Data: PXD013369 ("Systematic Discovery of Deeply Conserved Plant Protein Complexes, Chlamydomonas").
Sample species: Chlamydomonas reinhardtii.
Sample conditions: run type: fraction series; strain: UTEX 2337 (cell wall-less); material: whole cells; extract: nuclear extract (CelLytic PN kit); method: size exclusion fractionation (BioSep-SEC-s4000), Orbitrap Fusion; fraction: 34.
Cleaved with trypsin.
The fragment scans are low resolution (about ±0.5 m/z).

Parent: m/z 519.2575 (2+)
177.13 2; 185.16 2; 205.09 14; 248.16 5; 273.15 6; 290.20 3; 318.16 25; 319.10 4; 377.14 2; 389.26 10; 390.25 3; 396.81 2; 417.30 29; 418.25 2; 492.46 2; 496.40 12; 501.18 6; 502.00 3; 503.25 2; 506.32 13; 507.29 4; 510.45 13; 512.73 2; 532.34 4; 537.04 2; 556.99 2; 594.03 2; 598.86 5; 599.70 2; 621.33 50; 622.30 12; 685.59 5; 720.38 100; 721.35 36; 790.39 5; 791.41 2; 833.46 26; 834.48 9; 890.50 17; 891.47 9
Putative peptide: FGIVDEETK 0.99
PTMs: none
Formula: C46H72N10O17
Theoretical neutral mass: 1036.5077 Da
Mass error: -7.0 ppm
Explained intensity: 86%
Protein: Uncharacterized protein (CHLRE_03g176100v5, A8IDY8)
Position in protein: 200-208
Protein's organism: Chlamydomonas reinhardtii
Measured neutral mass: 1036.500 Da
Peak annotations:
mz,ion
720.38,y6
621.33,y5
721.35,y6 isotope
417.30,b4
833.46,y7
318.16,b3
890.50,y8
205.09,b2
510.45,p-H2O²⁺
506.32,y4
622.30,y5 isotope
389.26,a4
891.47,b8
834.48,y7 isotope
790.39,b7
248.16,y2
532.34,b5
507.29,y4 isotope
290.20,a3
177.13,a2
418.25,b4 isotope
791.41,b7 isotope